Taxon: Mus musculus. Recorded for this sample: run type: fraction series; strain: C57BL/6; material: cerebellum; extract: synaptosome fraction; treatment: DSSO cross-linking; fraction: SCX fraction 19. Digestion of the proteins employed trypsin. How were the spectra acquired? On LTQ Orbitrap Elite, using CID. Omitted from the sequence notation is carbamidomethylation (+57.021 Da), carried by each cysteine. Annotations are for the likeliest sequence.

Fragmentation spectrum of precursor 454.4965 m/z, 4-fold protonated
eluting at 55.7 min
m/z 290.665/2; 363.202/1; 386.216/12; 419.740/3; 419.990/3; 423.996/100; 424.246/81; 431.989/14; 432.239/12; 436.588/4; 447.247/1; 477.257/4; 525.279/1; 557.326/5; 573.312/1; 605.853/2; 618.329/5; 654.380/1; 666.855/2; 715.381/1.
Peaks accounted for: no assignments
First choice: unknown
Measured neutral mass: 1813.957 Da